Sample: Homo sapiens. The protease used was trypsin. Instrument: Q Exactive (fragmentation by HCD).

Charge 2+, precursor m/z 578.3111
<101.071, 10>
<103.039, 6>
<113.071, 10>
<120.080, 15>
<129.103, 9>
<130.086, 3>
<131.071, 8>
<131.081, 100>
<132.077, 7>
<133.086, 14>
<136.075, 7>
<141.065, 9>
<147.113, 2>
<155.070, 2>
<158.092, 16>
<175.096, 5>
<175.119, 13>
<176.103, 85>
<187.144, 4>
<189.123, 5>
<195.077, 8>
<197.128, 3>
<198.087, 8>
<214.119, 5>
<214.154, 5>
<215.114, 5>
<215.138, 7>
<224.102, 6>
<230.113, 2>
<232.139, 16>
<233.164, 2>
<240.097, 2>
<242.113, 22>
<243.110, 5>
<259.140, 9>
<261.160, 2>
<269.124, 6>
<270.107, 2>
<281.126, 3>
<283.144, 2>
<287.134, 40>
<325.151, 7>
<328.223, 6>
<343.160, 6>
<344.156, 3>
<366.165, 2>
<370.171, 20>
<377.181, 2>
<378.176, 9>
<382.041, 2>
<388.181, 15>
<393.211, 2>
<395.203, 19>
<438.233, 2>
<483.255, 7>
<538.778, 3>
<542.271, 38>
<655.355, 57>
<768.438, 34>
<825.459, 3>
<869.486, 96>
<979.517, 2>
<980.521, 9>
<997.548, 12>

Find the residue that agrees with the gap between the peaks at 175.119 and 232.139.
Between the peaks lies a gap of 57.020, matching glycine (G), for which the residue mass is 57.021.

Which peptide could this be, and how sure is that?
[Carbamidomethyl]-TQTILFYGR (confidence 0.85)

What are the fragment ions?
Q immonium = 101.071, F immonium = 120.080, a1 = 131.081, Y immonium = 136.075, y1-17 = 158.092, y1 = 175.119, int. TI-28 = 187.144, int. TI-18 = 197.128, y2-17 = 215.114, int. TI = 215.138, int. QT = 230.113, y2 = 232.139, int. LF-28 = 233.164, a2 = 259.140, int. LF = 261.160, b2-18 = 269.124, b2-17 = 270.107, b2 = 287.134, int. TIL = 328.223, b3-18 = 370.171, y3-17 = 378.176, b3 = 388.181, y3 = 395.203, b4-18 = 483.255, y4 = 542.271, y5 = 655.355, y6 = 768.438, y7 = 869.486, y8-17 = 980.521, y8 = 997.548

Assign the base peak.
The peak at m/z 131.081 belongs to a1, i.e. the first residue (T), charge 1+, minus CO.

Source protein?
Serpin B12 (SERPINB12, Q96P63), residues 393 to 401.

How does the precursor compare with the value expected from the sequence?
Taking 578.3115 as the calculated m/z, the error equals -0.7 ppm.

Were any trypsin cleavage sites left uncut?
No missed sites.